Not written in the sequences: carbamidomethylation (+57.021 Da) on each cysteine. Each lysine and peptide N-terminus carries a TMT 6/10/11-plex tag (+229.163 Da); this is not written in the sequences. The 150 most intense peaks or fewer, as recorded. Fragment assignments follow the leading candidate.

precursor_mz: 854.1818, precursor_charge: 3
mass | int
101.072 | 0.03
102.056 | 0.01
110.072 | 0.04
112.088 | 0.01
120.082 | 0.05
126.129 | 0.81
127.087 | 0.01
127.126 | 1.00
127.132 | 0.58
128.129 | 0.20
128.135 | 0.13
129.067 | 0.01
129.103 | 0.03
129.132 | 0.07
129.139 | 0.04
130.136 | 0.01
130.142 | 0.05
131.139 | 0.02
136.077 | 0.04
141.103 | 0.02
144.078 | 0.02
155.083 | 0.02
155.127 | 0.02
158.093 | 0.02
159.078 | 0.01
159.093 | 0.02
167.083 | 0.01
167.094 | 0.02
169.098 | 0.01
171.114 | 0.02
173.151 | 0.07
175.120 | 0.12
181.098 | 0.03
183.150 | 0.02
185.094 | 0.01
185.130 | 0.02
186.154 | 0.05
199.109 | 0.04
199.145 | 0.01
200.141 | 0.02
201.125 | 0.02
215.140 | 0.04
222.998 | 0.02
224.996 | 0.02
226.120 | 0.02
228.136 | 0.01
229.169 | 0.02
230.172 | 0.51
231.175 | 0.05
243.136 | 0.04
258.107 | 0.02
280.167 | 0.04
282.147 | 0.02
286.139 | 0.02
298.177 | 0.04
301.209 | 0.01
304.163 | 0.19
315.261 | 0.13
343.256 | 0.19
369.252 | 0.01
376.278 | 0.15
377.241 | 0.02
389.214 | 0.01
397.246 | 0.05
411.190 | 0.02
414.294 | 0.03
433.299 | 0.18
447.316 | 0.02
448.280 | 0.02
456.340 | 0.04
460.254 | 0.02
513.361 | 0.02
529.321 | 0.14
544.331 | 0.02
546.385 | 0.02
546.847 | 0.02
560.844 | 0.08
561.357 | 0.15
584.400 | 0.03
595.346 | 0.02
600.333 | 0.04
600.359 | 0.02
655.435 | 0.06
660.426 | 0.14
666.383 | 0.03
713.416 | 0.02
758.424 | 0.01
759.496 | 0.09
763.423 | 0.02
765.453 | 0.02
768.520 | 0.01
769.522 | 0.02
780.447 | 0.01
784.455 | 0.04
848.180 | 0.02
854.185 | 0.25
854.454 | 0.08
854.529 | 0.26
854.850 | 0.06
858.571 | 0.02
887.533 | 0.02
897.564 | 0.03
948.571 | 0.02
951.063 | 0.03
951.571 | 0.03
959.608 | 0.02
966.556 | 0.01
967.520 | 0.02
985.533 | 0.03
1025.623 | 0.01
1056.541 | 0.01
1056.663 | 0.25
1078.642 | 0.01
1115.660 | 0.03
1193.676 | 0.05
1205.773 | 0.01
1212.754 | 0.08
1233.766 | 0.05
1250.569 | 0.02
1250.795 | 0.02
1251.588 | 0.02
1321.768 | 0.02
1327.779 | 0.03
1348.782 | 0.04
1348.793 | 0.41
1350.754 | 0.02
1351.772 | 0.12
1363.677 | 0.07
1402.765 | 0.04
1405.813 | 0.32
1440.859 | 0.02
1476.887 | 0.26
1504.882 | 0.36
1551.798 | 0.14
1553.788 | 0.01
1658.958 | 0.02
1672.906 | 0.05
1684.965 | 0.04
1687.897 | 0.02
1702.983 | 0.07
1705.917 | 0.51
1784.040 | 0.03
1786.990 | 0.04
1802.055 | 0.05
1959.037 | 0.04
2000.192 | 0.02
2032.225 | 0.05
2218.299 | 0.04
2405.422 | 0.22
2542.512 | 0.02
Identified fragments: imm(Q) 101.072, reporter 126.129, reporter 127.126, reporter 127.132, reporter 128.129, reporter 128.135, reporter 129.132, reporter 129.139, reporter 130.136, reporter 130.142, reporter 131.139, imm(Y) 136.077, int. PT-CO 171.114, int. PT-H2O 181.098, int. PT 199.109, int. VV 199.145, int. VQ-CO 200.141, int. TV 201.125, int. VQ 228.136, whole tag 230.172, whole tag 13C 231.175, int. VPT-H2O 280.167, int. IDG 286.139, int. VPT 298.177, a1 315.261, b1 343.256, y1 376.278, int. VPTV 397.246, b2 414.294, y2 433.299, b3 529.321, y3-NH3 544.331, b6++ 560.844, y3 561.357, b4 600.359, y4 660.426, b8-NH3++ 666.383, y5 759.496, b5 763.423, precursor-H2O+++ 848.180, precursor+++ 854.185, y6 858.571, b14++ 951.063, b14++ 13C 951.571, y7 959.608, y8 1056.663, a7 1205.773, y10 1212.754, b7 1233.766, y11 1327.779, b8 1348.793, b9 1405.813, y12 1440.859, a10 1476.887, b10 1504.882, b12-H2O 1684.965, b12 1702.983, b13-H2O 1784.040, b13 1802.055, b15 2000.192, y15 2032.225, y17 2218.299
Hits:
#1 IADAYKIDGVPTVVVQGK | 99%
Modified residues: only the fixed ones
Chemical formula: C109[13C]12H201N24[15N]3O32
Precursor mass error: -0.3 ppm
Backbone bonds with an ion: 17 of 17
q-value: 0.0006
Taxon: Cupriavidus necator
Stretches of unproven order: none

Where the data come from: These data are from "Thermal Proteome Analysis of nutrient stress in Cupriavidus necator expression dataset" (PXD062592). The specimen is from Cupriavidus necator H16. Sample conditions: strain: H16; material: cells. Proteolysis: trypsin. Recorded on Q Exactive. Multiply charged fragments may be listed at their singly charged m/z, since the data were charge-deconvoluted.